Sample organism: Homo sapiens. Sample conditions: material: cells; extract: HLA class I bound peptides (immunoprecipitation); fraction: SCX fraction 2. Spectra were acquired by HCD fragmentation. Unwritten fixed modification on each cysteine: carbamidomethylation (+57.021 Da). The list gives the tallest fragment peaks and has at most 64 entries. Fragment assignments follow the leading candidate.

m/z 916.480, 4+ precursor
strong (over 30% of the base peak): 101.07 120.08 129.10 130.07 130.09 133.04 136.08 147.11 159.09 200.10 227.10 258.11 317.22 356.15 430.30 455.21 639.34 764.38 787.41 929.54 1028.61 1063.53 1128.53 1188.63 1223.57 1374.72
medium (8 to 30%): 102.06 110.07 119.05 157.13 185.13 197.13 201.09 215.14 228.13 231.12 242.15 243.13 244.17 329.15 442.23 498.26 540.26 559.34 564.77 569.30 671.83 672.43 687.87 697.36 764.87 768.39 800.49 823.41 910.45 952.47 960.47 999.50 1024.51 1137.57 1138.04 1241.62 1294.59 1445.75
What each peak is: y1 +K at 147.11, y3 +GL at 317.22, y4 +L at 430.30, y5 +E at 559.34, y6 +L at 672.43, y7 +Q at 800.49, y8 +E at 929.54, y9 +V at 1028.61, y10 +C at 1188.63, y11 +W at 1374.72, y11(2+) at 687.87, y12 +A at 1445.75, b2 +LA at 185.13, b5 +PEE at 540.26, b6 +V at 639.34, y1-H2O at 129.10, y1-NH3 at 130.09, a2 at 157.13, internal EAQ at 329.15, internal PEE at 356.15, internal LAQE at 442.23, internal PEEV at 455.21, internal PLSAE at 498.26, internal PLSAEA at 569.30, immonium Q at 101.07, immonium E at 102.06, immonium C(cam) at 133.04, immonium W at 159.09
Plausible peptides: {"LAPEEVPLSAEAQAQQLAQELAWCVEQLELGLK as its M+1 isotope": "85%", "something else": "15%"}
Modifications: only the fixed ones; Chemical formula: C162H261N41O53S; Intensity explained: 52%; Bond coverage: 14 of 32; Protein's organism: Homo sapiens; Neutral mass: 3661.891 Da (M+1 peak); Residues the ladder does not order: L1-A2, P3-E5, P7-L21, G31-L32